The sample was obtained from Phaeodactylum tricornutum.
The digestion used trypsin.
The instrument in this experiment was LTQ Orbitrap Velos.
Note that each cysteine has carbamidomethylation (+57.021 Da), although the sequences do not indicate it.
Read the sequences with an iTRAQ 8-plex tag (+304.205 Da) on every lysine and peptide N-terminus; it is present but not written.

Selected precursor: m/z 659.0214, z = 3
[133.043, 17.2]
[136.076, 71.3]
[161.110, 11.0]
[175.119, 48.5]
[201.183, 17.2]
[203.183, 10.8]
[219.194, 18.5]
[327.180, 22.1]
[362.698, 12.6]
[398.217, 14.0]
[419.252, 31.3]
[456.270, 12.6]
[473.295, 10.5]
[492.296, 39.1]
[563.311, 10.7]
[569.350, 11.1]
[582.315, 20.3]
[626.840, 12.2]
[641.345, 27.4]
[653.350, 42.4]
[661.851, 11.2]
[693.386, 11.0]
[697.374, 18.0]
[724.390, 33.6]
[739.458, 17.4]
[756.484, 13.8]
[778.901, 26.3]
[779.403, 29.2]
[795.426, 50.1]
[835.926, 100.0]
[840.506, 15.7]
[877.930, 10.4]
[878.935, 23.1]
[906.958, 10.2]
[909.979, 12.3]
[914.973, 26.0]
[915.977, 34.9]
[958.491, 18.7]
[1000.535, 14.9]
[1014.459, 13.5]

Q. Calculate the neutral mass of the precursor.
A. 1974.042 Da, the result of (m/z minus 1.00728) times 3.

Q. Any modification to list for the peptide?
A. None to report.

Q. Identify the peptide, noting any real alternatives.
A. NYAAAYCTGLLAARR (99%)

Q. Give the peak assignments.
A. 133.043 (immonium C(cam)), 136.076 (immonium Y), 175.119 (y1), 419.252 (b1), 456.270 (y4-NH3), 473.295 (y4), 569.350 (y5-NH3), 582.315 (b2), 653.350 (b3), 661.851 (y12²⁺), 697.374 (y13²⁺), 724.390 (b4), 739.458 (y7-NH3), 756.484 (y7), 778.901 (y14²⁺), 779.403 (y14²⁺+i), 795.426 (b5), 840.506 (y8-NH3), 958.491 (b6), 1000.535 (y9-NH3)

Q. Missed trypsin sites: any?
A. Yes; the enzyme missed 1, after R14.

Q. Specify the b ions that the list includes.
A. b1, b2, b3, b4, b5 and b6.